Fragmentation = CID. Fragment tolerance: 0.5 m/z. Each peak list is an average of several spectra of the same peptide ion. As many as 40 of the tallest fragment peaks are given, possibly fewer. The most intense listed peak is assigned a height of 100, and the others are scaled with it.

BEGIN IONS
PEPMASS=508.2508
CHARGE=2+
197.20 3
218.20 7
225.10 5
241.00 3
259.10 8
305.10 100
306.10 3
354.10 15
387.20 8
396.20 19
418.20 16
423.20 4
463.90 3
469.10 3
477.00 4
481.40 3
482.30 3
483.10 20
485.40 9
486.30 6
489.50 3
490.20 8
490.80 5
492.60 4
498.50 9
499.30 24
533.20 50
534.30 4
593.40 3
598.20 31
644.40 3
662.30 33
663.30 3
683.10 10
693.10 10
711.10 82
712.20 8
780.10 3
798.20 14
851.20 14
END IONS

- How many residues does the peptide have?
  9 residues.

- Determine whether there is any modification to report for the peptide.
  Yes, this peptide carries cyclisation to pyroglutamate on Q1.

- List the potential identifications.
  Q[Gln->pyro-Glu]LEEDISAK
Probability correct: 0.99

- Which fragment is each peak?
  197.20  a2
218.20  y2
225.10  b2
305.10  y3
354.10  b3
387.20  y7-H2O 2+
396.20  y7 2+
418.20  y4
483.10  b4
499.30  p-H2O 2+
533.20  y5
534.30  y5 iso1
598.20  b5
644.40  y6-H2O
662.30  y6
663.30  y6 iso1
711.10  b6
712.20  b6 iso1
798.20  b7

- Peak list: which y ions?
  y2, y3, y4, y5, y6 and y7.

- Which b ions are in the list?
  b2, b3, b4, b5, b6 and b7.

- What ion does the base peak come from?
  Peak m/z 305.10 -> y3: the last 3 residues (SAK), charge 1+.